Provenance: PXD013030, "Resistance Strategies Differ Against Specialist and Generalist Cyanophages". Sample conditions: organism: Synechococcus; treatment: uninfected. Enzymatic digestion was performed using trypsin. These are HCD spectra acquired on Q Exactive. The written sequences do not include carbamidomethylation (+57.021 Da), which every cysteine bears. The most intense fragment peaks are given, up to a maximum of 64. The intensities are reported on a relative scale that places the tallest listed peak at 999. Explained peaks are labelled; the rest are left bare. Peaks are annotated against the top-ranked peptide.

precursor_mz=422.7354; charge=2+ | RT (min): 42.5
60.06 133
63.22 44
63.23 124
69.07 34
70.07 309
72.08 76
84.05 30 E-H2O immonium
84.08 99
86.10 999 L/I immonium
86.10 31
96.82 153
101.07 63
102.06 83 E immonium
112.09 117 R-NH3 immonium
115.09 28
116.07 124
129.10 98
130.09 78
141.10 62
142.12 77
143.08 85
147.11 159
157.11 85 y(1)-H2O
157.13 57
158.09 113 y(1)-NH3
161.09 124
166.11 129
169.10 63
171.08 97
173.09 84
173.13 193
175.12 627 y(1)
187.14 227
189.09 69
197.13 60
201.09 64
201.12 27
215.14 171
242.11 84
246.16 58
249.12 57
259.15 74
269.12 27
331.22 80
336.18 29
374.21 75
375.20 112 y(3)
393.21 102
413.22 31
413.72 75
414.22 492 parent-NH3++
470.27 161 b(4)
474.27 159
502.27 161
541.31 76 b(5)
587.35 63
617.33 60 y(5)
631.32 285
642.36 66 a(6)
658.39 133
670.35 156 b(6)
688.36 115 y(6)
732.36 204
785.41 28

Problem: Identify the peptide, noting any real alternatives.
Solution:
* RAIEAER, 98%

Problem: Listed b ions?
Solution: b4, b5 and b6.

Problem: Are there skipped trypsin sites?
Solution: 1, C-terminal to R1.